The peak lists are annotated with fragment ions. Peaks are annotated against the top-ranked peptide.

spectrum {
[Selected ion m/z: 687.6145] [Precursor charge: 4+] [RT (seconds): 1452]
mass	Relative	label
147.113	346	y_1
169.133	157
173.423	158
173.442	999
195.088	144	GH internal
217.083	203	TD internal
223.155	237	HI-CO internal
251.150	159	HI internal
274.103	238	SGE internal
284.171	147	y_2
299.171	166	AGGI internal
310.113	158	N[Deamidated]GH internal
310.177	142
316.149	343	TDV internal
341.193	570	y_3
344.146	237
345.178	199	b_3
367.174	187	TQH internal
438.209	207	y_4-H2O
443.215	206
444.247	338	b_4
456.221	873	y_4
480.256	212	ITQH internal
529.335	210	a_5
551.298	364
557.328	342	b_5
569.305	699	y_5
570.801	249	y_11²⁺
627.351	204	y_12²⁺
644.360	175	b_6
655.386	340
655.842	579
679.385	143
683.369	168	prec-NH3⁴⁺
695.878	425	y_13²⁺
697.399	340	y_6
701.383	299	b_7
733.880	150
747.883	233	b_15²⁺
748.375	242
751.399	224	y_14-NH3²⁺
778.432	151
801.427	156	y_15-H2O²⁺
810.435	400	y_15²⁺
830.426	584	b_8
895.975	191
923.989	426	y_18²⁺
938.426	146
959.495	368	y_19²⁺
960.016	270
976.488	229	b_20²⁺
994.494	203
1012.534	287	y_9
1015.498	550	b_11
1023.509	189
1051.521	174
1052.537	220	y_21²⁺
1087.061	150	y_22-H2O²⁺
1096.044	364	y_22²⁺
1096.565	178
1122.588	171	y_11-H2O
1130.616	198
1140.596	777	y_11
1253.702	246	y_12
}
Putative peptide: KTDVISGEAGGITQHIGASEVKIN[Deamidated]GHK
Assignment confidence: 0.99
Also possible: none found
Molecular formula: C117H195N35O41; Calculated mass: 2746.4250 Da; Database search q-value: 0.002; Protein match: Translation initiation factor IF-2 (infB, Q18BH4); Location: 170-196; Species: Clostridioides difficile; Order not shown by the fragments: K1-D3, T13-Q14, G17-A18, S19-E20

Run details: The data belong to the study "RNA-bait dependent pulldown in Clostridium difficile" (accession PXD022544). The biological material was derived from Clostridioides difficile 630. RNA-binding proteins of Clostridium difficile strain 630 were captured from cell lysate with biotinylated bait RNAs on streptavidin beads and identified by mass spectrometry. Recorded for this sample: strain: 630; material: cell lysate; extract: RNA-bait pull-down eluate (streptavidin beads). Digestion protease: trypsin. Instrument: Orbitrap Fusion (fragmentation by HCD).